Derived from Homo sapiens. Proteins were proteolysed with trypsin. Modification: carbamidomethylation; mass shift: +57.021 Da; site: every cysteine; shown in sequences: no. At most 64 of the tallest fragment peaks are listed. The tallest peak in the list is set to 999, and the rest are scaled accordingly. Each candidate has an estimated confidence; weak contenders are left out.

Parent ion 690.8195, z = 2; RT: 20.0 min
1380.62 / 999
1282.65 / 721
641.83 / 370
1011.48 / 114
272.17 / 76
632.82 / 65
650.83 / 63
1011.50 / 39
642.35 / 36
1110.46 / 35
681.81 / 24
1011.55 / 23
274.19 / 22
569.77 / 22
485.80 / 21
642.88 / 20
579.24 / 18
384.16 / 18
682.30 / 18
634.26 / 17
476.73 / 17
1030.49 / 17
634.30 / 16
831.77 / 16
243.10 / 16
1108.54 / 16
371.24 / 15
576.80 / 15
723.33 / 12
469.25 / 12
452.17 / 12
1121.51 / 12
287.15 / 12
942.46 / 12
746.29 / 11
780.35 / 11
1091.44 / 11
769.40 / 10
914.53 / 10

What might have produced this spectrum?
(+42.01)-AEASSLGRQS(+79.97)PR (99%)

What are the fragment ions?
243.10  b(2)
272.17  y(2)
452.17  int(RQS(+79.97))
469.25  y(4)-H3PO4
569.77  y(10)^2
634.30  y(11)^2
641.83  precursor-H3PO4^2
681.81  precursor-H2O^2
682.30  precursor-NH3^2
723.33  y(5)
780.35  y(6)
942.46  b(9)
1011.48  b(10)-H3PO4
1091.44  b(10)-H2O
1108.54  b(11)-H3PO4
1121.51  y(10)-NH3

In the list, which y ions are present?
y2, y5, y6, y10 and y11.